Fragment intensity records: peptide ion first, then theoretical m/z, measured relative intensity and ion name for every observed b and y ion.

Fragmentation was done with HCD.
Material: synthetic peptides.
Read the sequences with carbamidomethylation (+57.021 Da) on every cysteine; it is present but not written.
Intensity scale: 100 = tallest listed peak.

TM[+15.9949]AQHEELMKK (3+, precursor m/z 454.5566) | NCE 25
1087.4547:4 [b9]
956.4142:4 [b8]
777.4175:8 [y6]
648.3749:4 [y5]
630.8074:43 [y10(2+)]
557.2897:100 [y9(2+)]
521.7711:4 [y8(2+)]
519.3323:8 [y4]
457.7419:13 [y7(2+)]
357.6474:4 [b6(2+)]
293.1261:5 [b5(2+)]
249.0903:19 [b2]
147.1128:17 [y1]

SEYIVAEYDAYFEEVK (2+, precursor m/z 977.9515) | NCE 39
1363.6052:3 [y11]
1000.4622:3 [y8]
885.4352:8 [y7]
814.3981:6 [y6]
651.3348:17 [y5]
504.2664:10 [y4]
493.2293:10 [b4]
380.1452:77 [b3]
375.2238:7 [y3]
246.1812:11 [y2]
217.0819:100 [b2]
147.1128:12 [y1]

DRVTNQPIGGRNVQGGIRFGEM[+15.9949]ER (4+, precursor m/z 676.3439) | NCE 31
843.4189:69 [b23(3+)]
825.4269:26 [b16(2+)]
811.4057:79 [b7]
811.0801:71 [y22(3+)]
800.4047:27 [b22(3+)]
796.9162:9 [b15(2+)]
784.3294:28 [y6]
778.0574:65 [y21(3+)]
768.4055:18 [b14(2+)]
754.8674:18 [y13(2+)]
751.3929:58 [b21(3+)]
744.3748:17 [y20(3+)]
714.3529:100 [b6]
706.3605:27 [y19(3+)]
704.3762:15 [b13(2+)]
697.8459:17 [y12(2+)]
663.6743:50 [y18(3+)]
654.8420:15 [b12(2+)]
640.3488:61 [b18(3+)]
637.2610:18 [y5]
597.8206:29 [b11(2+)]
586.2944:38 [b5]
584.2824:10 [y10(2+)]
574.6215:6 [y15(3+)]
527.2609:7 [y8(2+)]
472.2514:12 [b4]
470.7189:6 [y7(2+)]
451.1969:17 [y3]
406.2065:15 [b7(2+)]
371.2037:10 [b3]
357.6801:46 [b6(2+)]
304.1616:9 [y2]
293.6508:13 [b5(2+)]
272.1353:29 [b2]
175.1190:89 [y1]

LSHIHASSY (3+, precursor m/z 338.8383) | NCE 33
659.3624:4 [b6]
588.3253:20 [b5]
451.2664:13 [b4]
373.7008:6 [b7(2+)]
338.1823:100 [b3]
330.1848:21 [b6(2+)]
294.6663:47 [b5(2+)]
269.1132:3 [y2]
201.1234:9 [b2]
182.0812:36 [y1]

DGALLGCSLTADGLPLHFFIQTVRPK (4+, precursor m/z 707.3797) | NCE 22
1344.6464:1 [b14]
1231.5624:2 [b13]
1179.1254:1 [y21(2+)]
1174.5409:1 [b12]
1135.6622:1 [y9]
1070.5994:9 [y19(2+)]
1059.5139:1 [b11]
1027.0833:5 [y18(2+)]
993.4931:1 [b19(2+)]
988.4768:2 [b10]
970.5413:27 [y17(2+)]
920.0174:22 [y16(2+)]
887.4291:2 [b9]
885.4877:13 [y24(3+)]
884.4988:22 [y15(2+)]
861.8087:26 [y23(3+)]
841.5254:1 [y7]
826.9854:16 [y14(2+)]
824.1140:81 [y22(3+)]
798.4747:3 [y13(2+)]
786.4193:100 [y21(3+)]
774.3451:3 [b8]
767.4122:16 [y20(3+)]
741.9326:34 [y12(2+)]
728.4413:2 [y6]
714.0686:7 [y19(3+)]
693.4062:1 [y11(2+)]
687.3130:3 [b7]
685.0580:3 [y18(3+)]
647.3633:17 [y17(3+)]
636.8642:1 [y10(2+)]
613.6807:5 [y16(3+)]
600.3828:2 [y5]
590.0016:3 [y15(3+)]
551.6594:3 [y14(3+)]
532.6522:1 [y13(3+)]
527.2824:5 [b6]
494.9575:6 [y12(3+)]
470.2609:47 [b5]
421.2664:1 [y7(2+)]
400.2667:1 [y3]
364.7243:1 [y6(2+)]
357.1768:71 [b4]
244.0928:89 [b3]
173.0557:18 [b2]

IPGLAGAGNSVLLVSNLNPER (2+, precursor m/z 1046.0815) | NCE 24
1881.0188:5 [y19]
1710.9133:15 [y17]
1690.9486:4 [b18]
1639.8762:19 [y16]
1511.8176:18 [y14]
1454.7961:6 [y13]
1340.7533:9 [y12]
1262.7467:16 [b14]
1253.7212:6 [y11]
1163.6783:14 [b13]
1154.6528:23 [y10]
1050.5942:16 [b12]
1041.5687:17 [y9]
989.5394:100 [y20(2+)]
941.0131:12 [y19(2+)]
937.5101:16 [b11]
928.4847:23 [y8]
855.9603:7 [y17(2+)]
838.4418:6 [b10]
829.4163:36 [y7]
751.4097:5 [b9]
742.3842:7 [y6]
637.3668:3 [b8]
628.3413:3 [y5]
580.3453:14 [b7]
515.2573:13 [y4]
509.3082:5 [b6]
452.2867:16 [b5]
401.2143:22 [y3]
381.2496:10 [b4]
268.1656:8 [b3]
211.1441:6 [b2]
175.1190:7 [y1]

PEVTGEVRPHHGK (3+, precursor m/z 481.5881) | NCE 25
1117.5861:1 [y10]
1102.5640:2 [b10]
1016.5385:1 [y9]
830.4744:1 [y7]
673.3522:57 [y12(2+)]
648.8258:4 [b12(2+)]
620.3151:8 [b11(2+)]
613.2828:6 [b6]
608.8309:100 [y11(2+)]
575.3049:3 [y5]
559.2967:36 [y10(2+)]
551.7856:8 [b10(2+)]
508.7729:9 [y9(2+)]
480.2621:2 [y8(2+)]
434.7298:3 [b8(2+)]
427.2187:2 [b4]
415.7408:29 [y7(2+)]
341.1932:7 [y3]
326.1711:9 [b3]
227.1026:31 [b2]
204.1343:8 [y2]
147.1128:2 [y1]

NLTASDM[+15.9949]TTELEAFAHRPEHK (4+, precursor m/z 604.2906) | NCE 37
1221.6123:35 [y10]
1092.5697:28 [y9]
1021.5327:22 [y8]
1007.9680:45 [y17(2+)]
906.9385:21 [y15(2+)]
874.4642:43 [y7]
803.4271:51 [y6]
782.8970:66 [y13(2+)]
732.3731:85 [y12(2+)]
667.8518:52 [y11(2+)]
666.3682:37 [y5]
611.3098:56 [y10(2+)]
510.2671:47 [y4]
437.7357:27 [y7(2+)]
284.1717:32 [y2]
228.1343:85 [b2]
147.1128:100 [y1]

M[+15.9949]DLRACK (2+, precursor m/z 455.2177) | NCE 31
762.3927:21 [y6]
647.3657:32 [y5]
534.2817:20 [y4]
378.1806:20 [y3]
324.1865:100 [y5(2+)]
307.1435:9 [y2]
263.0696:21 [b2]
147.1128:71 [y1]

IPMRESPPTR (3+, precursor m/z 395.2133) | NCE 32
686.3468:5 [y6]
557.3042:6 [y5]
535.7742:100 [y9(2+)]
487.2478:26 [y8(2+)]
470.2722:9 [y4]
421.7276:5 [y7(2+)]
373.2194:13 [y3]
276.1666:1 [y2]
235.6397:3 [y4(2+)]
211.1441:2 [b2]
175.1190:29 [y1]

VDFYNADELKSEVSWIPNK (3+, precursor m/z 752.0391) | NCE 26
1544.7955:3 [y13]
1411.6376:3 [b12]
1300.7260:2 [y11]
1187.6418:6 [y10]
1078.0208:60 [y18(2+)]
1067.4680:3 [b9]
1059.5470:15 [y9]
1020.5073:95 [y17(2+)]
972.5149:3 [y8]
946.9731:62 [y16(2+)]
865.4414:85 [y15(2+)]
843.4723:14 [y7]
808.4199:35 [y14(2+)]
772.9014:17 [y13(2+)]
755.8566:3 [b13(2+)]
744.4039:30 [y6]
715.3879:6 [y12(2+)]
710.3144:5 [b6]
706.3224:4 [b12(2+)]
657.3719:11 [y5]
650.8666:4 [y11(2+)]
639.2773:3 [b5]
594.3246:5 [y10(2+)]
525.2344:4 [b4]
471.2926:11 [y4]
372.7056:2 [y6(2+)]
362.1711:27 [b3]
358.2085:100 [y3]
261.1557:5 [y2]
215.1026:55 [b2]
147.1128:5 [y1]

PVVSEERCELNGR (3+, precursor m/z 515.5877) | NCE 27
748.3406:1 [y6]
724.3516:31 [y12(2+)]
674.8173:100 [y11(2+)]
625.2831:31 [y10(2+)]
581.7671:2 [y9(2+)]
517.2458:6 [y8(2+)]
459.2674:1 [y4]
452.7245:1 [y7(2+)]
346.1833:1 [y3]
296.1969:3 [b3]
197.1284:22 [b2]
175.1190:1 [y1]